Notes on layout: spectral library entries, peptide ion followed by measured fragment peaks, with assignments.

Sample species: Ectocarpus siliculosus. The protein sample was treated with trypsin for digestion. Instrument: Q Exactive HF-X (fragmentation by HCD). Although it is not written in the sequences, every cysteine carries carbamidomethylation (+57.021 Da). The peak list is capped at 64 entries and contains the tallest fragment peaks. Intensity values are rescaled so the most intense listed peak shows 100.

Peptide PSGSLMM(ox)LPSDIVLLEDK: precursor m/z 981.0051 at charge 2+
136.076 21
147.113 13 y1
159.092 9
171.113 10
175.119 13
181.110 9
185.093 10 b2
213.087 9
262.140 17 y2
302.254 9
311.136 15 b4-H2O
329.146 19 b4
373.171 11 y3-H2O
391.183 17 y3
414.236 15 a5
424.220 13 b5-H2O
442.231 15 b5
497.272 14
504.266 23 y4
571.264 11
573.271 15 b6
617.351 28 y5
656.308 19 b7-CH4SO
716.426 9 y6
720.309 13 b7
737.363 10
769.391 10 b8-CH4SO
794.400 10
805.394 11 a8
833.387 26 b8
874.424 17
874.938 27
903.436 12
915.426 15
924.436 20
948.991 13
949.500 22
964.456 9
967.489 23
971.981 12
972.479 32 precursor-NH3^2
1029.480 9
1038.483 12
1039.487 15
1042.512 19
1077.516 10
1078.038 11
1128.617 100 y10
1132.514 11 b11
1152.581 9
1184.594 13
1241.701 27 y11
1249.093 11
1284.607 19
1320.124 9
1320.647 20
1324.741 16 y12-CH4SO
1344.673 13 b13
1362.697 18
1388.730 17 y12
1419.726 16
1455.761 11
1519.760 19 y13
1520.787 12
Certainty: firm, 99%

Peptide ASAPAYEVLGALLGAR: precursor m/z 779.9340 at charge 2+
110.071 10
112.051 26
116.983 15
120.081 49
129.102 17
133.043 8
136.062 27
136.076 83 immonium Y
141.065 9 b2-H2O
141.102 22 internal AP-CO
152.057 21
159.077 9 b2
159.092 8
167.082 9
169.097 57 internal AP
173.129 15
175.119 26 y1
201.124 13
202.107 9
212.103 24 b3-H2O
230.114 11 b3
240.134 11 internal APA
244.093 15
254.112 8
283.145 43
293.114 9 internal YE
302.256 10
302.296 9
303.177 14 y3
309.156 14 b4-H2O
311.138 14
327.167 9 b4
331.081 79
332.161 22 internal PAY
343.161 9
392.168 10
398.204 10 b5
416.260 11 y4
461.201 41 internal PAYE
472.218 12
507.235 9
529.344 17 y5
555.233 16
557.239 10
560.274 29 internal PAYEV
561.265 13 b6
600.383 14 y6
654.299 10
657.405 100 y7
665.383 30 y13^2
673.351 14 internal PAYEVL
770.490 75 y8
801.378 17
802.377 18
869.556 61 y9
902.417 13
955.510 10
998.596 62 y10
1161.660 49 y11
1218.714 8
1232.696 29 y12
1233.683 15
1329.751 29 y13
1331.733 11
Certainty: firm, 99%

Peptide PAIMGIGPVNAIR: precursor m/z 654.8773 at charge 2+
101.072 9
102.055 26
110.072 18
120.081 100
123.117 25
129.103 68
130.087 9
133.044 11
136.063 6
136.076 76
141.102 16 a2
143.118 8
147.113 15
169.097 74 b2
173.129 7
175.119 31 y1
199.108 11
199.181 8
201.124 6
202.107 38
213.087 6
215.306 6
216.122 9
227.102 10
233.165 10
254.161 25
282.182 43 b3
284.187 11
284.685 10
285.183 12
369.188 8
404.197 9
431.710 20
463.210 24
470.242 10 b5
485.286 10
505.247 9
516.252 11
585.277 8
626.271 35
669.411 10 y6
670.304 7
676.283 9
725.338 15
726.433 34 y7
757.405 6
765.363 10
789.377 9
820.981 7
839.525 8 y8
852.960 13
856.005 8
856.494 16
857.469 8
859.328 7
862.409 21
863.426 12
891.524 10
896.532 36 y9
918.422 11
1027.575 31 y10
1041.547 9
1058.575 8
1140.650 11 y11
Certainty: firm, 99%